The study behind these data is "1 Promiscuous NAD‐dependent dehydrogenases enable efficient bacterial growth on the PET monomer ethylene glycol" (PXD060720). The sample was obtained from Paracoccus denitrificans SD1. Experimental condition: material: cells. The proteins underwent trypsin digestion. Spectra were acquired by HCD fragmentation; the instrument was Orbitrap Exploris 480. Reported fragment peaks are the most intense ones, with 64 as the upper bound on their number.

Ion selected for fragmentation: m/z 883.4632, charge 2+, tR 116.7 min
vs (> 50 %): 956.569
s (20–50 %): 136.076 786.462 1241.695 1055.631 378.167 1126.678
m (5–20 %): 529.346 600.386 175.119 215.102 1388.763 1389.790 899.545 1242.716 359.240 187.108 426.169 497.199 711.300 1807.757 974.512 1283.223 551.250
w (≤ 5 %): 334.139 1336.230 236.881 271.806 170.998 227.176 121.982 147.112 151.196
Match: DVYFDAVGLWAGILAR, 0.99
Modifications: none
Calculated mass: 1764.9199 Da
Mass error: -4.6 ppm
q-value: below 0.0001
Species: Paracoccus denitrificans
Stretches of unproven order: D1-V2, G12-I13, L14-A15
What each peak is: 136.076 Y immonium; 175.119 y1+; 187.108 a2+; 215.102 b2+; 227.176 int IL; 334.139 int FDA; 359.240 y3+; 378.167 b3+; 426.169 int YFD; 497.199 int YFDA; 529.346 y5+; 600.386 y6+; 711.300 b6+; 786.462 y7+; 899.545 y8+; 956.569 y9+; 1055.631 y10+; 1126.678 y11+; 1241.695 y12+; 1388.763 y13+